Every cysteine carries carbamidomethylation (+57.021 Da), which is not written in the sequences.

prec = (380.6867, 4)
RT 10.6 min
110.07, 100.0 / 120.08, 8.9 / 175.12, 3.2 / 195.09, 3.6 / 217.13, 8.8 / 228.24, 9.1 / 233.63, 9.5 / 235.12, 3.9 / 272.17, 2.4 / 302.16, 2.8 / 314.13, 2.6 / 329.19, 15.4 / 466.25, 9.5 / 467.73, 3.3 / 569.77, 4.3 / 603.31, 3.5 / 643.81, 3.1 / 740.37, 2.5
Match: HPFGFHGHHHGPR (99%)
Modifications: none | Theoretical neutral mass: 1518.7130 Da | Explained intensity: 88% | Protein: PadR-family transcriptional regulator (CCNA_03805, A0A0H3CG28) | Measured neutral mass: 1518.718 Da
Fragment annotation: y1 175.12, y2 272.17, y3 329.19, y4 466.25, y4 2+ 233.63, y5 603.31, y5 2+ 302.16, y6 740.37, y8 2+ 467.73, y10 2+ 569.77, b2 235.12, int HG 195.09, imm. H 110.07, imm. F 120.08

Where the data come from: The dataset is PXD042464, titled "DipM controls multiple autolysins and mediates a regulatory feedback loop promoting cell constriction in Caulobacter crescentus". Sample source (organism): Caulobacter vibrioides. Conditions of this sample: strain: NA1000 derivative; material: cells; extract: anti-FLAG co-immunoprecipitation after formaldehyde crosslinking. The digesting enzyme was trypsin. The instrument was Q Exactive Plus, and the fragmentation method was HCD.